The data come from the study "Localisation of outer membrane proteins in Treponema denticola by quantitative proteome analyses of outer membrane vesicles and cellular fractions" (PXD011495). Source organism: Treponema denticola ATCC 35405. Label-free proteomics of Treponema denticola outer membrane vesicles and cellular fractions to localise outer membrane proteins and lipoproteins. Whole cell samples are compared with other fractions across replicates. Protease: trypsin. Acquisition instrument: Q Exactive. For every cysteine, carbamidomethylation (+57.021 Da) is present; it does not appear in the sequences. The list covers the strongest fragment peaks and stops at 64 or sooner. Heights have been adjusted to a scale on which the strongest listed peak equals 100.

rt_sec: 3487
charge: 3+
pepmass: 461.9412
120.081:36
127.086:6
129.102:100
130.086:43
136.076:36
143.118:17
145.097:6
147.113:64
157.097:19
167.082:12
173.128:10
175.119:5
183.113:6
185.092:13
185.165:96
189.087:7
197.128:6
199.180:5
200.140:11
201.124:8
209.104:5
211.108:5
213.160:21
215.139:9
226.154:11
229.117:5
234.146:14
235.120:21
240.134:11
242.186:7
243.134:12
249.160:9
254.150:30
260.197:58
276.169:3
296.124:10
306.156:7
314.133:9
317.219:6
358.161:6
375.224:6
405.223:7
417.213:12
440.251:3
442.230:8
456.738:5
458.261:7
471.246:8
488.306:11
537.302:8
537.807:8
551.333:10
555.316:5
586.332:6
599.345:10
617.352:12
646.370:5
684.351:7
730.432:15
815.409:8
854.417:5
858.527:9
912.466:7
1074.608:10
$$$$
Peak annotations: [(129.102, "y1-18"), (130.086, "y1-17"), (147.113, "y1"), (185.165, "a2"), (213.160, "b2"), (242.186, "y2-18"), (260.197, "y2"), (296.124, "internal-PSE-18"), (314.133, "internal-PSE"), (358.161, "internal-ELD"), (375.224, "y3"), (442.230, "internal-PSEK"), (458.261, "internal-SEKL"), (471.246, "internal-LELD"), (488.306, "y4"), (537.807, "y9^2"), (555.316, "internal-PSEKL"), (586.332, "y10^2"), (599.345, "y5-18"), (617.352, "y5"), (730.432, "y6"), (858.527, "y7"), (1074.608, "y9")]
Sequence: IVPSEKLELDLK (0.99)
PTMs: none; Elemental formula: C63H110N14O20; Mass error: -0.2 ppm; Explained intensity: 55%; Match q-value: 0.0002; Taxon: Treponema denticola; Residues the ladder does not order: I1-V2, S4-E5